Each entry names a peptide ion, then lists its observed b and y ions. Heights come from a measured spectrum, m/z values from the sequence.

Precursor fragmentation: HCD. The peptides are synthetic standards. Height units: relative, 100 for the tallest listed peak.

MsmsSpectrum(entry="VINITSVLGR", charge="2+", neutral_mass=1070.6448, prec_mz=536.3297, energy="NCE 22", productMz=np.array([175.1190, 213.1598, 232.1404, 327.2027, 345.2245, 430.2534, 440.2867, 444.2929, 486.7955, 531.3250, 541.3344, 628.3665, 632.3726, 727.4349, 745.4567, 840.5189, 859.4996, 972.5837]), i=np.array([1.00, 52.00, 10.00, 43.99, 9.00, 15.00, 22.00, 8.00, 8.00, 29.00, 9.00, 2.00, 81.98, 2.00, 22.00, 2.00, 100.00, 2.00]), assignment=["y_1", "b_2", "y_2", "b_3", "y_3", "y_8++", "b_4", "y_4", "y_9++", "y_5", "b_5", "b_6", "y_6", "b_7", "y_7", "b_8", "y_8", "y_9"])

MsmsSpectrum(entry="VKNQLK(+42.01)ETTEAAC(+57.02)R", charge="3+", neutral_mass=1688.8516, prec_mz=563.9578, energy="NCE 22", productMz=np.array([228.1707, 303.6368, 335.1496, 354.1607, 377.2345, 404.6845, 406.1867, 441.7558, 469.2058, 470.2722, 477.2238, 492.2797, 542.8035, 554.2586, 583.3562, 606.2664, 607.3248, 610.8006, 642.8433, 678.3619, 707.3141, 731.8514, 753.4617, 795.8989, 808.3618, 882.5043, 937.4044, 983.5520, 1084.5997]), i=np.array([10.00, 9.00, 17.00, 23.00, 20.00, 17.00, 48.00, 25.00, 4.00, 5.00, 91.99, 37.99, 24.00, 25.00, 16.00, 100.00, 33.01, 5.00, 26.00, 5.00, 66.02, 14.00, 25.00, 12.00, 30.00, 25.00, 30.00, 18.99, 10.00]), assignment=["b_2", "y_5++", "y_2", "y_6++", "b_6++", "y_7++", "y_3", "b_7++", "y_8++", "b_4", "y_4", "b_8++", "b_9++", "y_9++", "b_5", "y_5", "b_10++", "y_10++", "b_11++", "b_12++", "y_6", "y_12++", "b_6", "y_13++", "y_7", "b_7", "y_8", "b_8", "b_9"])

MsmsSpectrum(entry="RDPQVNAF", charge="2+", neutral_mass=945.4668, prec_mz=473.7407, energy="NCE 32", productMz=np.array([166.0863, 237.1234, 249.1270, 272.1353, 298.6612, 355.6826, 369.1881, 391.2012, 497.2467, 596.3151, 710.3580, 781.3951]), i=np.array([50.98, 16.00, 13.00, 25.00, 6.00, 4.00, 7.00, 18.99, 100.00, 46.00, 58.01, 18.99]), assignment=["y_1", "y_2", "b_4++", "b_2", "b_5++", "b_6++", "b_3", "b_7++", "b_4", "b_5", "b_6", "b_7"])

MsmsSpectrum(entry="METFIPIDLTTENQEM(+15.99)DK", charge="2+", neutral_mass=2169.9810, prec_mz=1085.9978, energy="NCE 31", productMz=np.array([261.0904, 362.1380, 409.1751, 509.2065, 538.2177, 622.2905, 666.2763, 775.3561, 780.3193, 831.8982, 909.3618, 1010.4095, 1111.4572, 1224.5413, 1339.5682, 1452.6522, 1549.7051]), i=np.array([73.39, 100.00, 10.64, 52.15, 7.45, 15.95, 9.58, 12.77, 28.74, 2.13, 12.77, 20.21, 25.54, 15.95, 20.21, 7.45, 94.68]), assignment=["b_2", "b_3", "y_3", "b_4", "y_4", "b_5", "y_5", "y_13++", "y_6", "y_14++", "y_7", "y_8", "y_9", "y_10", "y_11", "y_12", "y_13"])

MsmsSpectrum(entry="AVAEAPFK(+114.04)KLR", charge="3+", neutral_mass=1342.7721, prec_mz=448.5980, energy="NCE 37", productMz=np.array([171.1128, 175.1190, 242.1499, 288.2030, 329.7216, 403.2558, 416.2980, 451.7822, 487.3007, 551.8220, 587.3406, 658.4359, 805.5043, 902.5571, 973.5942, 1102.6367]), i=np.array([28.00, 18.99, 2.00, 10.00, 3.00, 11.00, 20.00, 100.00, 25.00, 2.00, 5.00, 36.01, 48.00, 87.01, 23.00, 4.00]), assignment=["b_2", "y_1", "b_3", "y_2", "y_4++", "y_5++", "y_3", "y_6++", "y_7++", "y_8++", "y_9++", "y_4", "y_5", "y_6", "y_7", "y_8"])

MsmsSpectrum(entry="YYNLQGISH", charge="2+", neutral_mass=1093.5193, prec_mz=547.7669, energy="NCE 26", productMz=np.array([156.0768, 243.1088, 327.1339, 356.1928, 384.7036, 413.2143, 441.1768, 466.2352, 541.2729, 554.2609, 654.3569, 682.3195, 768.3999, 931.4632]), i=np.array([13.57, 23.46, 39.50, 7.41, 2.47, 41.97, 34.57, 6.17, 24.69, 7.41, 30.86, 2.47, 100.00, 18.52]), assignment=["y_1", "y_2", "b_2", "y_3", "y_7++", "y_4", "b_3", "y_8++", "y_5", "b_4", "y_6", "b_5", "y_7", "y_8"])

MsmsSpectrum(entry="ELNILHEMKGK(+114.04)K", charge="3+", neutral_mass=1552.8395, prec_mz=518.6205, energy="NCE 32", productMz=np.array([147.1128, 243.1339, 353.2074, 357.1768, 389.2507, 446.2722, 486.2582, 542.8002, 574.3671, 599.3423, 656.3637, 704.3743, 705.4076, 712.9058, 834.4502, 971.5091, 1084.5931]), i=np.array([24.00, 13.00, 10.00, 8.00, 9.00, 32.01, 85.99, 100.00, 18.99, 47.00, 85.01, 4.00, 20.00, 9.00, 37.01, 25.00, 11.00]), assignment=["y_1", "b_2", "y_5++", "b_3", "y_2", "y_3", "y_7++", "y_8++", "y_4", "y_9++", "y_10++", "b_11++", "y_5", "y_11++", "y_6", "y_7", "y_8"])

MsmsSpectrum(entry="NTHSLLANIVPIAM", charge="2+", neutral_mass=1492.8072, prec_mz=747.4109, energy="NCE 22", productMz=np.array([150.0583, 221.0954, 426.2221, 431.2323, 482.7642, 530.3007, 532.2984, 553.2729, 580.8248, 637.3668, 666.3569, 672.8853, 737.3940, 851.4370, 964.5211, 1063.5895, 1273.7263]), i=np.array([2.00, 6.00, 1.00, 100.00, 10.00, 8.00, 16.00, 2.00, 12.00, 8.00, 4.00, 11.00, 5.00, 4.00, 17.00, 93.02, 3.00]), assignment=["y_1", "y_2", "b_8++", "y_4", "b_9++", "y_5", "b_10++", "b_5", "b_11++", "b_12++", "b_6", "b_13++", "b_7", "b_8", "b_9", "b_10", "b_12"])